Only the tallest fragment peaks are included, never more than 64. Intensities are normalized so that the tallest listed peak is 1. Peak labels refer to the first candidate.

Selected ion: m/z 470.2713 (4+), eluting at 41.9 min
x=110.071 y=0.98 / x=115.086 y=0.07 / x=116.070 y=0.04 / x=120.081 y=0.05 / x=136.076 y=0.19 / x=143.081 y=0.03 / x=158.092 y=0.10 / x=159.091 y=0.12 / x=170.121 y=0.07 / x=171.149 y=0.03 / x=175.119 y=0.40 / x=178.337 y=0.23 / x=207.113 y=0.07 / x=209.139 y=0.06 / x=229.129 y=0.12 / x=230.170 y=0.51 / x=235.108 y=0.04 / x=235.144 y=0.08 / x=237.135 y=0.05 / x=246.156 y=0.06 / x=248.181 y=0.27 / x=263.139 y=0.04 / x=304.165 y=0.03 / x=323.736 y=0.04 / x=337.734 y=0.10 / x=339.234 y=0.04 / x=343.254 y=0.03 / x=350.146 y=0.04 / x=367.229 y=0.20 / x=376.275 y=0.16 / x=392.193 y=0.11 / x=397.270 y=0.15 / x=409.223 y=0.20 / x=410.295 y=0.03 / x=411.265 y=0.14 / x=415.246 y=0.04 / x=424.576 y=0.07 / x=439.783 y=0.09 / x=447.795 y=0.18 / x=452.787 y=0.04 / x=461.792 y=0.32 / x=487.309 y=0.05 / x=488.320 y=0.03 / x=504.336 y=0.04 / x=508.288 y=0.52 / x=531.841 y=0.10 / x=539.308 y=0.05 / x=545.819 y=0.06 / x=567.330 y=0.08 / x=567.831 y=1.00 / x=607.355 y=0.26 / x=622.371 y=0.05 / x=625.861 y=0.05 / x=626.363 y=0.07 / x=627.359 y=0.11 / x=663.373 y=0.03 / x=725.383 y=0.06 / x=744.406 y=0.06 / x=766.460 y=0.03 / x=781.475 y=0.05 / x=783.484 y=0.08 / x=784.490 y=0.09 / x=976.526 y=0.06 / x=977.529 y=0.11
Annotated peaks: y1+ +R (175.119), y2+ +A (246.156), y3+ +Y (409.223), y4+ +V (508.288), y5+ +V (607.355), b2++ +(tmt)-K(tmt)S (337.734), b3++ +F (411.265), b4++ +T (461.792), b6++ +PD (567.831), b7+++ +H (424.576), y1-NH3+ (158.092), y2-NH3+ (229.129), y3-NH3+ (392.193), b4-H2O++ (452.787), b7-H2O++ (627.359), int SF-CO (207.113), int HV-CO (209.139), int SF (235.108), int VY-CO (235.144), int HV (237.135), int VY (263.139), int PDH (350.146), immonium H (110.071), immonium F (120.081), immonium Y (136.076), intact tag (230.170)
Sequence: (tmt)-K(tmt)SFTPDHVVYAR
Confidence: firm
Chemical formula: C81[13C]8H138N20[15N]2O22; Calculated monoisotopic mass: 1877.0565 Da; Share of listed intensity explained: 65%; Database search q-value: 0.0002; Protein: Caveolae-associated protein 1 (CAVIN1, Q6NZI2); Neutral mass: 1877.056 Da; Order not shown by the fragments: K1-S2, P5-D6

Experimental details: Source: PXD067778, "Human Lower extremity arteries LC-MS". The sample was prepared from Homo sapiens. Sample conditions: material: lower extremity artery. The peptides come from proteins digested with trypsin. MS/MS on TripleTOF 5600, fragmentation by HCD.